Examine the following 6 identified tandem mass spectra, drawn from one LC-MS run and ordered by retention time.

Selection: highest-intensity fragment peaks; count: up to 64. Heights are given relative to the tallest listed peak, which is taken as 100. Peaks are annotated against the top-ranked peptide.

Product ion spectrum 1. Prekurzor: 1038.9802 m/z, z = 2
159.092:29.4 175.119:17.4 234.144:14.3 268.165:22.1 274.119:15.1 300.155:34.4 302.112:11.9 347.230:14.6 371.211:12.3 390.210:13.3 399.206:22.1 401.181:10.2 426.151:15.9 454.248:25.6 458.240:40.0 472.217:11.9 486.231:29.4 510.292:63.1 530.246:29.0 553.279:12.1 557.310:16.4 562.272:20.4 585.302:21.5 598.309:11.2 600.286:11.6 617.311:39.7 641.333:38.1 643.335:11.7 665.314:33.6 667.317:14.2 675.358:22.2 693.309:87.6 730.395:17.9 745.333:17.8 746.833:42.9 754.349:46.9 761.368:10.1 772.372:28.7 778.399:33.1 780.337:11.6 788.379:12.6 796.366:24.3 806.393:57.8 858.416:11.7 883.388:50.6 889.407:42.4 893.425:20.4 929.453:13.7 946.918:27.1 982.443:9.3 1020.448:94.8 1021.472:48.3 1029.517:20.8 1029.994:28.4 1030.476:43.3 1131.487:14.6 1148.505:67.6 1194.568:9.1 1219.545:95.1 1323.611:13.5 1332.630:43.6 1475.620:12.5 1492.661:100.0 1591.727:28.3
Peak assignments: 1492.661 = y12, 1219.545 = y10, 1020.448 = y8, 1148.505 = y9, 883.388 = y7, 754.349 = y6, 1332.630 = y11, 1030.476 = p-NH3++, 746.833 = y12++, 889.407 = y14++, 458.240 = a4, 300.155 = b3, 159.092 = Imm-W, 486.231 = b4, 1591.727 = y13, 946.918 = y15++, 796.366 = y13++, 585.302 = b5, 745.333 = b6, 175.119 = y1, 557.310 = a5, 274.119 = int. C[+57.0215]L, 1131.487 = y9-NH3, 667.317 = y5, 929.453 = b8, 1323.611 = b11, 390.210 = y3, 1475.620 = y12-NH3, 302.112 = int. DW, 472.217 = int. ADWV, 858.416 = b7, 401.181 = int. DWV, 982.443 = y16++, 1194.568 = b10
Peptide matches:
- LADWVC[+57.0215]LAQHESNYNTR (prob. 99%)
Calculated monoisotopic mass: 2075.9483 Da; Backbone bonds with an ion: 14 of 16; Residues the ladder does not order: N13-Y14, N15-T16

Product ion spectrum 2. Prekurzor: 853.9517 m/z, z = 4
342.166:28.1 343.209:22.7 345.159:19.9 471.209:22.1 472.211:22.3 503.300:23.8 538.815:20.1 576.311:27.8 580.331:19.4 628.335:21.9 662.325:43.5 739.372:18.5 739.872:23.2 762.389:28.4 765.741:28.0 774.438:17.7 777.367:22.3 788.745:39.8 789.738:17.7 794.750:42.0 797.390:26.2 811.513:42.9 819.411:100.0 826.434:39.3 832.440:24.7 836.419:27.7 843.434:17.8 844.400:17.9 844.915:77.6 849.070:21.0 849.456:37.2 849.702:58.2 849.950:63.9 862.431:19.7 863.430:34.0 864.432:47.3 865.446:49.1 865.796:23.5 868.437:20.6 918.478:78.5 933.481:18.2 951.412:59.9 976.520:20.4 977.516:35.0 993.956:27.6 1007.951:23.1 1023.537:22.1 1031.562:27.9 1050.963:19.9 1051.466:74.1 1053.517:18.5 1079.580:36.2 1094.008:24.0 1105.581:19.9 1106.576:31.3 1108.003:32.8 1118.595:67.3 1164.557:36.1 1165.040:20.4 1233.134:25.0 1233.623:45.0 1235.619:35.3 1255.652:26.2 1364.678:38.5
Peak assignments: 819.411 = y8, 918.478 = y9, 1118.595 = y11, 849.950 = p-NH3++++ M+1, 849.702 = p-NH3++++, 811.513 = b7, 794.750 = b21+++, 849.456 = p-H2O++++, 1079.580 = b19++, 762.389 = y7, 765.741 = b20+++, 1031.562 = y10, 576.311 = y6, 1255.652 = y12, 1233.134 = y23++, 832.440 = b22+++, 503.300 = b9++, 628.335 = y12++, 976.520 = y27+++, 538.815 = b10++, 580.331 = b11-H2O++, 1053.517 = y19-NH3++, 933.481 = y17++, 774.438 = b14++
Peptide matches:
- LRESIVLHGATLQEHTC[+57.0215]VLHSIVGWGSTVGR (prob. 90%)
Calculated monoisotopic mass: 3411.7834 Da; Backbone bonds with an ion: 13 of 30; Residues the ladder does not order: L1-S4, I5-L7, T11-E14, H15-L19, G26-R31

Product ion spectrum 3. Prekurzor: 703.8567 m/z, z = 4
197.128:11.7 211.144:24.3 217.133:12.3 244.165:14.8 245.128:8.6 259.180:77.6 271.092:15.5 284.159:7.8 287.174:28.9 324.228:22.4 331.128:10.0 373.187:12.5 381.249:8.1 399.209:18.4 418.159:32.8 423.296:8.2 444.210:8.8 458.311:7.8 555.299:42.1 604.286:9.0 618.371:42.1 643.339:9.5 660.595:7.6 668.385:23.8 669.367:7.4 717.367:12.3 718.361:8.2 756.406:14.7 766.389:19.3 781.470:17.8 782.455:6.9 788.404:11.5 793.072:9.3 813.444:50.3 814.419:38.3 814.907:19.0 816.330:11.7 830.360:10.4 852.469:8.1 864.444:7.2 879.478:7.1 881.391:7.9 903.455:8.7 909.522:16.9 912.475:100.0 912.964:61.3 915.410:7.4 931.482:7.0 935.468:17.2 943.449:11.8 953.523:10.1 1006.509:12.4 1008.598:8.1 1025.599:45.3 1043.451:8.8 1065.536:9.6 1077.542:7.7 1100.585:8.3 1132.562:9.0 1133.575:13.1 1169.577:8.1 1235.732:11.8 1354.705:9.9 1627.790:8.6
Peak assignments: 814.419 = y15++, 1133.575 = y21++, 953.523 = y9, 1100.585 = y10, 718.361 = y20+++, 852.469 = y8, 458.311 = y4, 931.482 = y17++
Peptide matches:
- SSPFQLFGSPHGEDLLFTDAAHGLLR (prob. 90%)
Calculated monoisotopic mass: 2811.3980 Da; Backbone bonds with an ion: 8 of 25; Residues the ladder does not order: S1-Q5, F7-S9, P10-H11, G12-L16, D19-H22, G23-R26

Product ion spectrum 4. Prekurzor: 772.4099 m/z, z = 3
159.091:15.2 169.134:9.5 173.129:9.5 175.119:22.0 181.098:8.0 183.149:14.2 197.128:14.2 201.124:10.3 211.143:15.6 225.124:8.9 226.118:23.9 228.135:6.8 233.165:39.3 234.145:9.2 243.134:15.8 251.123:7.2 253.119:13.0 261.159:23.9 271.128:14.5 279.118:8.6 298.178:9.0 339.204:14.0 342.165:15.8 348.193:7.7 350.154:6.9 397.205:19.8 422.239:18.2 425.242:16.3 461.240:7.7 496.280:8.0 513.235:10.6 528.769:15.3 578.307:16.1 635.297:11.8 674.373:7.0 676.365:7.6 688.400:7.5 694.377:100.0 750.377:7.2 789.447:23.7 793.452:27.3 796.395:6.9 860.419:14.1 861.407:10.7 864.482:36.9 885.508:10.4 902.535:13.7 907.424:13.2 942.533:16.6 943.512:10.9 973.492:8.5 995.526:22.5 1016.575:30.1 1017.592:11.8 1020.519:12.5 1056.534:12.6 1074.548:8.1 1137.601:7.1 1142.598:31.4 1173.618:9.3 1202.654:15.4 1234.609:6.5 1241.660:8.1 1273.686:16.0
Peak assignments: 694.377 = y6, 233.165 = a2, 864.482 = y8, 1142.598 = y10, 793.452 = y7, 261.159 = b2, 226.118 = int. PQ, 995.526 = y9, 397.205 = y3, 197.128 = int. VP, 860.419 = b8, 339.204 = int. PQI, 1056.534 = b10-H2O, 635.297 = b6, 201.124 = int. LS, 169.134 = int. VP-CO, 173.129 = int. LS-CO, 1173.618 = b11, 234.145 = y2, 298.178 = int. VPT, 279.118 = int. FM, 973.492 = b9, 1241.660 = y11, 1074.548 = b10, 496.280 = y4, 461.240 = int. PTVY, 348.193 = b3, 676.365 = y6-H2O, 251.123 = int. FM-CO, 350.154 = int. FMA
Peptide matches:
- FLSSEAPQITVFMAVPTVYSK (prob. 90%)
Calculated monoisotopic mass: 2314.1919 Da; Backbone bonds with an ion: 14 of 20; Residues the ladder does not order: F1-L2, S4-A6, P7-Q8, P16-T17, S20-K21

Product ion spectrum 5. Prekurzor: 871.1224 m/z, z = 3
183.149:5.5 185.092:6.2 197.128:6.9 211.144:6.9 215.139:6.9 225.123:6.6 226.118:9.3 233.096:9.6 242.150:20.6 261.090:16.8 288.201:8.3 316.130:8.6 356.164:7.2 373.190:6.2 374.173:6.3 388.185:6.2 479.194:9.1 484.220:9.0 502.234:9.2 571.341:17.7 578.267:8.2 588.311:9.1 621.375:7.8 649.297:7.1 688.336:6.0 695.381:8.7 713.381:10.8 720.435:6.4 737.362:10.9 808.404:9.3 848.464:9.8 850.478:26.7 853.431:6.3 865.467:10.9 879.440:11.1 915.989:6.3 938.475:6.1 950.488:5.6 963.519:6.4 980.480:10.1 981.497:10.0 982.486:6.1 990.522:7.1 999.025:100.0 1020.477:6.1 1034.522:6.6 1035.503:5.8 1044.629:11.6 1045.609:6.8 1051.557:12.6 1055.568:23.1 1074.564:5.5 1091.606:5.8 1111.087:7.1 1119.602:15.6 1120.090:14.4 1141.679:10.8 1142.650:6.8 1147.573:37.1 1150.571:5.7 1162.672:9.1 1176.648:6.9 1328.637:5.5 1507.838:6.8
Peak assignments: 999.025 = y18++, 1147.573 = y10, 1055.568 = y19++, 261.090 = b2, 1119.602 = y20++, 848.464 = y7, 233.096 = a2, 502.234 = b4, 588.311 = y5, 484.220 = b4-H2O, 356.164 = b3-H2O, 1111.087 = y20-NH3++, 990.522 = y18-NH3++, 374.173 = b3, 373.190 = int. MIQ, 688.336 = y12++, 950.488 = y17++
Peptide matches:
- EMIQLPGTRPILDPSDFLGLQDR (prob. 90%)
Calculated monoisotopic mass: 2610.3476 Da; Backbone bonds with an ion: 9 of 22; Residues the ladder does not order: E1-M2, G7-I11, L12-D13, P14-D16, F17-L18, G19-R23

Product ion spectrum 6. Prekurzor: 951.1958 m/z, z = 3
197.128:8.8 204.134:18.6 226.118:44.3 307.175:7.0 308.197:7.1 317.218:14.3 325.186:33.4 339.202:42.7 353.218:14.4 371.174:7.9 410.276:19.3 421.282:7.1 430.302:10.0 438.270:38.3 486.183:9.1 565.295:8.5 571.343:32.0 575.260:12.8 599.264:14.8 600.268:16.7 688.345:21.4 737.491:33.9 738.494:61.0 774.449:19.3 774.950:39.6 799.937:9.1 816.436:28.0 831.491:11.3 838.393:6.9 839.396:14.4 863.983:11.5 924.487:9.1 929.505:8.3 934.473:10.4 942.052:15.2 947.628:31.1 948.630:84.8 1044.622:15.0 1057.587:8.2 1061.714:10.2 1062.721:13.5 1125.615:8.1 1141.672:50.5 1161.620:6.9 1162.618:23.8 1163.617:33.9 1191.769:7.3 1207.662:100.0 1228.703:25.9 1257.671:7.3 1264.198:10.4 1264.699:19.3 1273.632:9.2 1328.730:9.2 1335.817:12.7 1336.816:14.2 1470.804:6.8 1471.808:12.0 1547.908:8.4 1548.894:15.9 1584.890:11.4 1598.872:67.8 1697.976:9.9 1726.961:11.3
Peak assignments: 1207.662 = y21++, 1598.872 = y14, 1141.672 = y10, 339.202 = int. PQL, 438.270 = b4, 325.186 = b3, 571.343 = y10++, 1228.703 = y11, 688.345 = int. PGFSWI, 1264.699 = y22++ M+1, 410.276 = a4, 1044.622 = y9, 575.260 = int. PGFSW, 863.983 = y15++, 1726.961 = y15, 1264.198 = y22++, 799.937 = y14++, 197.128 = b2, 1125.615 = b10, 371.174 = int. PC[+57.0215]L, 307.175 = b3-H2O
Peptide matches:
- VPQLPGFSWIKPC[+57.0215]LSPPNIVYIGLR (prob. 90%)
Calculated monoisotopic mass: 2850.5619 Da; Backbone bonds with an ion: 8 of 24; Residues the ladder does not order: V1-P2, P5-I10, P12-L14, P17-R25

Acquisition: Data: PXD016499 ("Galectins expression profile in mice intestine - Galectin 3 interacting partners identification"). Source species: Mus musculus. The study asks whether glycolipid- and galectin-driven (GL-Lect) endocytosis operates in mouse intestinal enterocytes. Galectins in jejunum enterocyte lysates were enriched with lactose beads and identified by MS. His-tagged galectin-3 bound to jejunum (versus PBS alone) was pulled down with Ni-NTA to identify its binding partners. Sample details: strain: C57BL/6; material: jejunum enterocytes. The peptides come from proteins digested with trypsin. Dissociation method: HCD.